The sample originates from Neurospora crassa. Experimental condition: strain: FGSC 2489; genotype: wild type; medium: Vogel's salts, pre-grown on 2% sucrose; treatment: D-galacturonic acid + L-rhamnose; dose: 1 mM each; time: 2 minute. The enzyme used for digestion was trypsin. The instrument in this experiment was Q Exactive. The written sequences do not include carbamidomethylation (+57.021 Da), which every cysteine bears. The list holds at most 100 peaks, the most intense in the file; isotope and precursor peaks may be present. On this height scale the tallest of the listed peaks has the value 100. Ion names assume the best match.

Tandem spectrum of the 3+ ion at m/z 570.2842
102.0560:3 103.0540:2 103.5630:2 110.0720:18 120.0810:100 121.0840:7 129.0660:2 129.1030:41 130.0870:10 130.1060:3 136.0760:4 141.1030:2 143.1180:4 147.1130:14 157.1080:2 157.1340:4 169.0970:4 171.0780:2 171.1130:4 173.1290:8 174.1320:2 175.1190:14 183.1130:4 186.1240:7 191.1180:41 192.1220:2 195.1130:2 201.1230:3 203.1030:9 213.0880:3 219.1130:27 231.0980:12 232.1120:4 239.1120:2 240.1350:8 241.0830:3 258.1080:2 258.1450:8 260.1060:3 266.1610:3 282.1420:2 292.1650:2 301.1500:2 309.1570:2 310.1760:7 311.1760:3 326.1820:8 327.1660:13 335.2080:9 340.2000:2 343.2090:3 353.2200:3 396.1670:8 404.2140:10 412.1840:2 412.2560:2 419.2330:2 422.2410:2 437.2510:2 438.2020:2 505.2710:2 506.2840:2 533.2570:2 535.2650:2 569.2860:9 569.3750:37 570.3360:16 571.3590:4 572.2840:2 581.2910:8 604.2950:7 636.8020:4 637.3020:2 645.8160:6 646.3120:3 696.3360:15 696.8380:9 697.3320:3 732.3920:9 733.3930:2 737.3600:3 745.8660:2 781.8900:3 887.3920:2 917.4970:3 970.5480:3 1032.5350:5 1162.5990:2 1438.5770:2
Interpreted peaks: y1 at 147.1130; y4 at 404.2140; y5 at 533.2570; y6 at 604.2950; y7 at 732.3920; y10 at 1032.5350; y11++ at 581.2910; y12++ at 645.8160; y13++ at 696.3360; y14++ at 745.8660; b2 at 219.1130; b4 at 419.2330; y1-H2O at 129.1030; y1-NH3 at 130.0870; y2-H2O at 258.1450; y11-H2O++ at 572.2840; y12-H2O++ at 636.8020; y14-NH3++ at 737.3600; a2 at 191.1180; internal-GA at 129.0660; internal-AV-CO at 143.1180; internal-AV at 171.1130; internal-VT-CO at 173.1290; internal-VT-H2O at 183.1130; internal-GK at 186.1240; internal-VT at 201.1230; internal-TE-CO at 203.1030; internal-TE-H2O at 213.0880; internal-TE at 231.0980; internal-AEG at 258.1080; internal-DGK at 301.1500; immonium E at 102.0560; immonium F at 120.0810; immonium F isotope at 121.0840; y1-H2O isotope at 130.1060; internal-VT-CO isotope at 174.1320; a2 isotope at 192.1220; y12-H2O++ isotope at 637.3020; y12++ isotope at 646.3120; y13++ isotope at 696.8380; y7 isotope at 733.3930
Proposed sequence: FAVTEEDGKKAEGAEK
Est. probability: 99%
Also possible: none found
Modifications: none; Formula: C73H117N19O28; Explained intensity: 63%; Bond coverage: 10 of 15; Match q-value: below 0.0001; Organism: Neurospora crassa; Precursor neutral mass: 1707.831 Da; Stretches of unproven order: F1-A2, D7-K9, G13-E15